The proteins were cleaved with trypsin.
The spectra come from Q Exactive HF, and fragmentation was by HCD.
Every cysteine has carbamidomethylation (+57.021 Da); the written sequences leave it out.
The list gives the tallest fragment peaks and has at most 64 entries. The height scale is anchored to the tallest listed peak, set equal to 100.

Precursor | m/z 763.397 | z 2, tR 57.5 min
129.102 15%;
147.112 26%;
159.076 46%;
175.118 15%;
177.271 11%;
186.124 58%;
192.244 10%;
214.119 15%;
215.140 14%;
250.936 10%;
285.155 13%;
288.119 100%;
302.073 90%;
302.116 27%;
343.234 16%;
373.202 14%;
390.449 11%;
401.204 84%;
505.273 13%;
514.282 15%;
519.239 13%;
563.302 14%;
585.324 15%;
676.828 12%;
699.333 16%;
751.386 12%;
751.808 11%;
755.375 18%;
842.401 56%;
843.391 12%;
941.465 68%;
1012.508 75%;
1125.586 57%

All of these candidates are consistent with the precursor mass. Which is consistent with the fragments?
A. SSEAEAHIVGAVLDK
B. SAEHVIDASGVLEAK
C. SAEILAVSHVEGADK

Best fit: C

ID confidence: 99%
Peaks accounted for: y1+ +K (147.112), y5+ (519.239), y7+ +HV (755.375), y8+ +S (842.401), y9+ +V (941.465), y10+ +A (1012.508), y11+ +L (1125.586), y11++ (563.302), b2+ +SA (159.076), b3+ +E (288.119), b4+ +I (401.204), b5+ +L (514.282), b6+ +A (585.324), y1-H2O+ (129.102)